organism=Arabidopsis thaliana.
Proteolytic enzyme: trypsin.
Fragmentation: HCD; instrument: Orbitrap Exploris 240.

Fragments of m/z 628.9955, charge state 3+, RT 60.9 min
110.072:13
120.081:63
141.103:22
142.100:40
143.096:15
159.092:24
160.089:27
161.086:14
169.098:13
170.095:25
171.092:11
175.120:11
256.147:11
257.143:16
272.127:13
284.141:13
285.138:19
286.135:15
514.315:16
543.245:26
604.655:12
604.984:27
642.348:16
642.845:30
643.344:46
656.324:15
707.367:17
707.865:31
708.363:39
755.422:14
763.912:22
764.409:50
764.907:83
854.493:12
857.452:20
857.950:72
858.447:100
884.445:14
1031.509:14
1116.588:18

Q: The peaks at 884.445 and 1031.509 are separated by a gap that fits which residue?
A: Delta = 147.064; match: phenylalanine (F) (residue mass 147.068).

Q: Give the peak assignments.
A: 110.072 Imm-H, 120.081 Imm-F, 175.120 y1, 272.127 y4 2+, 514.315 b4, 543.245 y4, 755.422 b7, 854.493 b8, 884.445 y7, 1031.509 y8, 1116.588 b10

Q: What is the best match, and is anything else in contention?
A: RLPFPGSVFDLIHC(cam)AR
Confidence: fairly high, 90%

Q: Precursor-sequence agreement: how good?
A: Referenced to the computed m/z of 629.0016, the error is -9.6 ppm.

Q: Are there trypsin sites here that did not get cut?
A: Missed cleavages: 1; C-terminal to R1.

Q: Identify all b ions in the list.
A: b4, b7, b8 and b10.

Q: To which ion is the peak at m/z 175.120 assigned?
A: That's y1 at m/z 175.120, in other words the last residue (R), charge 1+.